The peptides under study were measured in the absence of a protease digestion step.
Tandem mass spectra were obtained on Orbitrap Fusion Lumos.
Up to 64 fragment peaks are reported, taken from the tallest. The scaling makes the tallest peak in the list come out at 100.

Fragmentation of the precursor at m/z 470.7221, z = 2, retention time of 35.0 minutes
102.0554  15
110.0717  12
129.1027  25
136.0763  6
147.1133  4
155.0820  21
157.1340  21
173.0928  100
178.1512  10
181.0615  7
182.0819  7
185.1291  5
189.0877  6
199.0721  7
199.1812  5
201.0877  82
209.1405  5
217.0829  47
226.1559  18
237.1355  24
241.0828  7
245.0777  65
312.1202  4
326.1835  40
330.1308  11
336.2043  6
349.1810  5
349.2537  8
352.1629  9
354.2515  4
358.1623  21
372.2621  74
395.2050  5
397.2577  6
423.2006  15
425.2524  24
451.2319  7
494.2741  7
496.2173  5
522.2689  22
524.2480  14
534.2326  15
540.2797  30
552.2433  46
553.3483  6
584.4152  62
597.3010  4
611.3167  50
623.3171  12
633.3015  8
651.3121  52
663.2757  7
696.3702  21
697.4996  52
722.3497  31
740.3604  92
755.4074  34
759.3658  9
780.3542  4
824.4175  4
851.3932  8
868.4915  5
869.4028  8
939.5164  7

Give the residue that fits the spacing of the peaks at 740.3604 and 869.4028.
A difference of 129.0424 is observed; it matches glutamate (E), residue mass 129.0426.

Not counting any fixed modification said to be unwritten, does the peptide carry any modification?
No, none to report.

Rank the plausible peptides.
  AEEADVHVA (prob. 98%)

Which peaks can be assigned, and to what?
mz,ion
102.0554,imm(E)
110.0717,imm(H)
173.0928,a2
201.0877,b2
312.1202,b3-H2O
326.1835,y3
330.1308,b3
336.2043,internal-VHV
352.1629,internal-DVH
423.2006,internal-ADVH
425.2524,y4
451.2319,internal-DVHV
522.2689,y5-H2O
540.2797,y5
611.3167,y6
722.3497,y7-H2O
740.3604,y7
851.3932,b8
869.4028,y8
Probable second peptide in the scan: ALSDGVHKI (2+), giving b2 185.1291, y3 397.2577, y5 553.3483, y7 755.4074, y8 868.4915